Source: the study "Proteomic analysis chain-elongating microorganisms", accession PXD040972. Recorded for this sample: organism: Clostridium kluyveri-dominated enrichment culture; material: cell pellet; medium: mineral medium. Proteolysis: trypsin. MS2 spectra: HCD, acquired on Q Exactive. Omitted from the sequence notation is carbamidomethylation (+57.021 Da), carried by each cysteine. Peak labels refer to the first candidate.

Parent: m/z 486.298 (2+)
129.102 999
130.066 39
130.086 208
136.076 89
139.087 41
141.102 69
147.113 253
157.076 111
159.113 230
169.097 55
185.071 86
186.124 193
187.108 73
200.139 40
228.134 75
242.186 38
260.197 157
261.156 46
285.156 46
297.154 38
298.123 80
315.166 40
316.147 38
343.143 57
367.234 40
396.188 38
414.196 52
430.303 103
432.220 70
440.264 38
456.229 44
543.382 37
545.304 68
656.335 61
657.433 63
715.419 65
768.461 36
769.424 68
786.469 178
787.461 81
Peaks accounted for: 147.113 y1, 260.197 y2, 430.303 y4, 543.382 y5, 657.433 y6, 786.469 y7, 186.124 b2, 315.166 b3, 129.102 y1-H2O, 130.086 y1-NH3, 242.186 y2-H2O, 768.461 y7-H2O, 169.097 b2-NH3, 297.154 b3-H2O, 285.156 NIG internal, 414.196 ENIG internal
Possible sequences: {"GKENIGILK": "99%"}
PTMs: none
Formula: C43H78N12O13
Share of listed intensity explained: 60%